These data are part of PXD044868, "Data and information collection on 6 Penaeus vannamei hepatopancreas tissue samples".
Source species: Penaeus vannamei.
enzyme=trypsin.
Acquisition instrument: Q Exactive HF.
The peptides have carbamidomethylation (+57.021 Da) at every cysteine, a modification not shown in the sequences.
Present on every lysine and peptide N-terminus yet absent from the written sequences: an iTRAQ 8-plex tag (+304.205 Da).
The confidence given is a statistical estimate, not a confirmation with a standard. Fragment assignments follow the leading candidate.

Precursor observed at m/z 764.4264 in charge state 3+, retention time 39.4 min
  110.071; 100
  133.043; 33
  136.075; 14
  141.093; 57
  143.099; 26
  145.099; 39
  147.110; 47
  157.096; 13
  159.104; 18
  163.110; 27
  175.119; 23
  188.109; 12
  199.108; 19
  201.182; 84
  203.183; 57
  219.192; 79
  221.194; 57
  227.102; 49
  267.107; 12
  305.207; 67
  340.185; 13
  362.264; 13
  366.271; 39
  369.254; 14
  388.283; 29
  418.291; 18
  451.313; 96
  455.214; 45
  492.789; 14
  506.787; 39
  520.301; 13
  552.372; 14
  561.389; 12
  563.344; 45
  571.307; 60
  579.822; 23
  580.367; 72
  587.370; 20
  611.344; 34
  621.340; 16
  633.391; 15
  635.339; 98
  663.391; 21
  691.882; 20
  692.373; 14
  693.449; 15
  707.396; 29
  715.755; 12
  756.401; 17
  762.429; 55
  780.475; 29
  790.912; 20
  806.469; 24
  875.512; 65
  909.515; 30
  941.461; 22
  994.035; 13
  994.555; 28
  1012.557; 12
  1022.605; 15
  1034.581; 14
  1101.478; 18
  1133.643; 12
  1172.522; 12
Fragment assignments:
| m/z | ion |
|---|---|
| 451.313 | y1+ |
| 580.367 | y2+ |
| 693.449 | y3+ |
| 780.475 | y4+ |
| 909.515 | y5+ |
| 1022.605 | y6+ |
| 520.301 | b2+ |
| 633.391 | b3+ |
| 762.429 | b4+ |
| 875.512 | b5+ |
| 1012.557 | b6+ |
| 506.787 | b6++ |
| 571.307 | b7++ |
| 635.339 | b8++ |
| 691.882 | b9++ |
| 756.401 | b10++ |
| 563.344 | y2-NH3+ |
| 1133.643 | y7-NH3+ |
| 994.555 | b6-H2O+ |
| 790.912 | b11-H2O++ |
| 267.107 | int HE |
| 110.071 | imm(H) |
Possible identities:
1. TNLELHEQIESLEK (prob. 0.99)
Elemental formula: C86[13C]14H167N25[15N]2O33 | Calculated mass: 2290.2630 Da | Matched intensity: 42% | Cleavages seen: 12 of 13 | From protein: non-specific serine/threonine protein kinase (C7M84_006931, A0A3R7QQE6) | Position in protein: 1148-1161 | Neutral mass: 2290.257 Da | Order not fixed by the main ion series: T1-N2